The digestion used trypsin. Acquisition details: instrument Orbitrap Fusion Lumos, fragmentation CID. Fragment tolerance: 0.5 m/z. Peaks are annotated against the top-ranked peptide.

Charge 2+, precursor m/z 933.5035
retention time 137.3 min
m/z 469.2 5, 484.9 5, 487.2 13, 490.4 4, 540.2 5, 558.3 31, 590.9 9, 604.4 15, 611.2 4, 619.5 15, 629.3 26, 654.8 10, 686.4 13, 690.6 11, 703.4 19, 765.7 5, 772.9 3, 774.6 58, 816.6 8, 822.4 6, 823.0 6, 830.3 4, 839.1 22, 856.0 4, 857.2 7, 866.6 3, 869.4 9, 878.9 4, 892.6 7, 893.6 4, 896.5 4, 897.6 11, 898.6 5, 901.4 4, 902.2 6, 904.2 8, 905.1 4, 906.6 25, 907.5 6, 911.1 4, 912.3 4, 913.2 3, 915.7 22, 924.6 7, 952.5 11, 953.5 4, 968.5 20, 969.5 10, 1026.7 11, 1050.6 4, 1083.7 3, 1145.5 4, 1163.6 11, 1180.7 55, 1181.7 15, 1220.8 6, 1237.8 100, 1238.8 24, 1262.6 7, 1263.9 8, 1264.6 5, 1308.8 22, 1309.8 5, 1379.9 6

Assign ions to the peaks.
y2 = 490.4 | y3 = 604.4 | y4 = 703.4 | y5 = 816.6 | y7 = 1026.7 | y8 = 1083.7 | y9 = 1180.7 | y9^2+ = 590.9 | y10 = 1237.8 | y10^2+ = 619.5 | y11 = 1308.8 | y11^2+ = 654.8 | y12 = 1379.9 | y12^2+ = 690.6 | y14^2+ = 774.6 | y15^2+ = 839.1 | b4 = 487.2 | b5 = 558.3 | b6 = 629.3 | b7 = 686.4 | b11 = 1050.6 | b12 = 1163.6 | b13 = 1262.6 | y10-NH3 = 1220.8 | b4-H2O = 469.2 | b5-H2O = 540.2 | b6-H2O = 611.2 | b9-H2O = 822.4 | b12-H2O = 1145.5 | parent-H2O^2+ = 924.6 | y9 iso1 = 1181.7 | y10 iso1 = 1238.8 | y11 iso1 = 1309.8

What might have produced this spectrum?
(+42.01)-M(+15.99)EPAAAGPGPLIVNNK(+229.16)
Probability: 99%
Lower-ranked matches: none in contention

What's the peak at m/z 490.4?
It is y2 at m/z 490.4: the last 2 residues (NK), charge 1+.

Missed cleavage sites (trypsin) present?
None present.

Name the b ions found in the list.
b4, b5, b6, b7, b11, b12 and b13.